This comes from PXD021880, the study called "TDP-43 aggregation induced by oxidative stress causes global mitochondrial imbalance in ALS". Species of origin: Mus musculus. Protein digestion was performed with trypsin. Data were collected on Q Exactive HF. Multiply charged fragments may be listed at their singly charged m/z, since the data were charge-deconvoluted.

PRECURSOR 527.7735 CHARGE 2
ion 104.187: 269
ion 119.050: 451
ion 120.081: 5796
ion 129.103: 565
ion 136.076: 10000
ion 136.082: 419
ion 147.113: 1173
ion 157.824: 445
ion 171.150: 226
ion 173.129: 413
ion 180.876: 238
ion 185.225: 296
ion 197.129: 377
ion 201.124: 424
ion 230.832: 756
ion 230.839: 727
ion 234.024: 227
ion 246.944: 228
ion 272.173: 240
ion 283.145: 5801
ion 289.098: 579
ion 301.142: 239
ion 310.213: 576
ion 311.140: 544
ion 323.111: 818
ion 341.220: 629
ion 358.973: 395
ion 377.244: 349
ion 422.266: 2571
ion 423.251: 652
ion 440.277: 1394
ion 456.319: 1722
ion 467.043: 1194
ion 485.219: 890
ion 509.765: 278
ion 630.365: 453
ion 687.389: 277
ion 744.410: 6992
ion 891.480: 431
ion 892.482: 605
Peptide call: YFGGC[Propionamide]PVIK (0.90)
Formula: C50H75N11O12S
Precursor error: +0.7 ppm
Cleavages seen: 6 of 8
Precursor neutral mass: 1053.532 Da
Order not fixed by the main ion series: P6-I8
Assigned peaks:
ion 104.187: 269 = none
ion 119.050: 451 = none
ion 120.081: 5796 = immonium F
ion 129.103: 565 = y(1)-H2O
ion 136.076: 10000 = immonium Y
ion 136.082: 419 = none
ion 147.113: 1173 = y(1)
ion 157.824: 445 = none
ion 171.150: 226 = none
ion 173.129: 413 = none
ion 180.876: 238 = none
ion 185.225: 296 = none
ion 197.129: 377 = PV internal
ion 201.124: 424 = none
ion 230.832: 756 = none
ion 230.839: 727 = none
ion 234.024: 227 = none
ion 246.944: 228 = none
ion 272.173: 240 = none
ion 283.145: 5801 = a(2)
ion 289.098: 579 = GGC[Propionamide] internal
ion 301.142: 239 = none
ion 310.213: 576 = PVI internal
ion 311.140: 544 = b(2)
ion 323.111: 818 = none
ion 341.220: 629 = none
ion 358.973: 395 = none
ion 377.244: 349 = none
ion 422.266: 2571 = none
ion 423.251: 652 = none
ion 440.277: 1394 = none
ion 456.319: 1722 = y(4)
ion 467.043: 1194 = none
ion 485.219: 890 = none
ion 509.765: 278 = none
ion 630.365: 453 = y(5)
ion 687.389: 277 = y(6)
ion 744.410: 6992 = y(7)
ion 891.480: 431 = y(8)
ion 892.482: 605 = none